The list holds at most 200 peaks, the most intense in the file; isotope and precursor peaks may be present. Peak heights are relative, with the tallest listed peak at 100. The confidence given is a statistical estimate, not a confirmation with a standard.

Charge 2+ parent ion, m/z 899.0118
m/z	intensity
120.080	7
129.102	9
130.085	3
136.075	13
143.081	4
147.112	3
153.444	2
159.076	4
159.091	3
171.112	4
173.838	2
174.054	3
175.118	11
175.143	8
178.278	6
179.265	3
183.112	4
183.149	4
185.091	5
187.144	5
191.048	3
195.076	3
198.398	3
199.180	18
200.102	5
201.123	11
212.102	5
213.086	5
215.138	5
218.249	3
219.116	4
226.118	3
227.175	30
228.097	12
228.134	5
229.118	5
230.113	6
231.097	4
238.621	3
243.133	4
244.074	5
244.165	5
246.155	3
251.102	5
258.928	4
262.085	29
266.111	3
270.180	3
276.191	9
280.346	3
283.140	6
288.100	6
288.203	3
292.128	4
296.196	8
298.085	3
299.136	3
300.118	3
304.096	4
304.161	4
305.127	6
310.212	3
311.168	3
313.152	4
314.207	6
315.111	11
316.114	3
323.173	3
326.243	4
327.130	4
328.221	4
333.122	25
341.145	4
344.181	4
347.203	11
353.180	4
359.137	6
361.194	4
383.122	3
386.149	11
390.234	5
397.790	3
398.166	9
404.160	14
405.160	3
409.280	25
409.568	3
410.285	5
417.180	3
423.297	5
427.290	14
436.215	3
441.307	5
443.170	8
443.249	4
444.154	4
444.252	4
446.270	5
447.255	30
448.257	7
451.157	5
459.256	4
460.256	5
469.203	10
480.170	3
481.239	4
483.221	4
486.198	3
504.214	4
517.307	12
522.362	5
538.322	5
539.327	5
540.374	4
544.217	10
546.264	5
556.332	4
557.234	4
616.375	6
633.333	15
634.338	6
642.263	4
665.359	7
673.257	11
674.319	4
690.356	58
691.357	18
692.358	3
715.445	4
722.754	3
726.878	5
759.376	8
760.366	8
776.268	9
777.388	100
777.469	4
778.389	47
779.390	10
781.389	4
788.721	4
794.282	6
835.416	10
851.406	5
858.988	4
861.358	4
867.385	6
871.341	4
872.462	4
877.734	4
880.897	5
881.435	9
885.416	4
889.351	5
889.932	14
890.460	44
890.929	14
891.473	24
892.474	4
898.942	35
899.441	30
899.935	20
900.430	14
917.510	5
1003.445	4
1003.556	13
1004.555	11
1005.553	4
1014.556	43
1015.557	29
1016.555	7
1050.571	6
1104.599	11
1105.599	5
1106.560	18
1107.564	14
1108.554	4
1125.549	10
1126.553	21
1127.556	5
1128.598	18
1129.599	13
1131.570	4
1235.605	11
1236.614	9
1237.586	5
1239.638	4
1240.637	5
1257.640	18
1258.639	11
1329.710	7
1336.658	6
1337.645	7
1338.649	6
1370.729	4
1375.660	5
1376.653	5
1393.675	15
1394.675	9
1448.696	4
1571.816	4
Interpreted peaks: 175.118 y1 +R, 246.155 y2 +A, 347.203 y3 +T, 446.270 y4 +V, 517.307 y5 +A, 616.375 y6 +V, 715.445 y7 +V, 917.510 y9 +SD, 459.256 y9^2, 1014.556 y10 +P, 1128.598 y11 +N, 1257.640 y12 +E, 1370.729 y13 +I, 227.175 b2 +II, 326.243 b3 +V, 427.290 b4 +T, 540.374 b5 +I, 1239.638 y12-18, 409.280 b4-18, 522.362 b5-18, 199.180 a2, 270.180 internal VVA, 296.196 internal IVT-18, 299.136 internal NPS, 300.118 internal PSD, 314.207 internal IVT, 341.145 internal ENP, 344.181 internal TIE, 443.249 internal VTIE, 410.285 b4-18 iso1, 1015.557 y10 iso1, 1016.555 y10 iso2, 1129.599 y11 iso1, 1240.637 y12-18 iso1, 1258.639 y12 iso1
Proposed peptide: IIVTIENPSDVVAVTAR - 99%
Modified residues: none
Theoretical neutral mass: 1796.0044 Da
Mass error: +2.6 ppm
Explained intensity: 21%
Backbone bonds with an ion: 14 of 16

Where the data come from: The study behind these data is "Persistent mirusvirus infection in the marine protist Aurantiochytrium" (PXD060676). Recorded for this sample: organism: Aurantiochytrium limacinum; strain: ATCC MYA-1381. Enzyme used for proteolysis: trypsin. Precursors were fragmented using HCD; instrument: Orbitrap Fusion Lumos.